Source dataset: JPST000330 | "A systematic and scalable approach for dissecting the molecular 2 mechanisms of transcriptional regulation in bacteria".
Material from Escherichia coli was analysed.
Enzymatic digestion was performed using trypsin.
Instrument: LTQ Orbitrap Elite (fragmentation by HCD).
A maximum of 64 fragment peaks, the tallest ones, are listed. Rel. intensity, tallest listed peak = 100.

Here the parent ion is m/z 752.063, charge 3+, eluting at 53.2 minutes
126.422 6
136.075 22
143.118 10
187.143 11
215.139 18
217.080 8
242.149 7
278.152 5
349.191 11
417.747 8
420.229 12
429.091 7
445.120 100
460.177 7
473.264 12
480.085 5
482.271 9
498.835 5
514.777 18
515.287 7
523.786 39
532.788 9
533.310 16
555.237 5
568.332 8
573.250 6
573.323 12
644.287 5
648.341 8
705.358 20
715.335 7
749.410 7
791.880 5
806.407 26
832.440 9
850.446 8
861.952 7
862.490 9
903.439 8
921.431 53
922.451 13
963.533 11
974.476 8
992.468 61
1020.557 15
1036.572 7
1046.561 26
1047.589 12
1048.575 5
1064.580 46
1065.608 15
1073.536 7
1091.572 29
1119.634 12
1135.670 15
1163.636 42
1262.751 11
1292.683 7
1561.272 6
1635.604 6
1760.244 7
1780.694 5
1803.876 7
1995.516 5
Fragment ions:
- y(2) +MK, 278.152
- y(3) +A, 349.191
- y(4) +A, 420.229
- y(5) +I, 533.310
- y(6) +D, 648.341
- y(7) +G, 705.358
- y(8) +T, 806.407
- y(9) +D, 921.431
- y(10) +A, 992.468
- b(2) +LT, 215.139
- b(7), 862.490
- b(8) +T, 963.533
- b(8)++, 482.271
- b(9) +T, 1064.580
- b(9)++, 532.788
- b(10) +V, 1163.636
- y(9)-H2O, 903.439
- y(10)-H2O, 974.476
- y(11)-H2O, 1073.536
- b(8)-H2O++, 473.264
- b(9)-H2O, 1046.561
- b(9)-H2O++, 523.786
- b(10)-H2O++, 573.323
- a(2), 187.143
- a(9), 1036.572
- int DT, 217.080
- Imm-Y, 136.075
Candidates, best first:
1) LTSLRQYTTVVADTGDIAAMK (very strong, 99%)
Formula: C97H164N26O33S; Theoretical neutral mass: 2253.1675 Da; Share of listed intensity explained: 55%; Cleavages seen: 14 of 20; Source protein: Transaldolase B (talB, P0A871); Position in protein: 5-25; Measured neutral mass: 2253.167 Da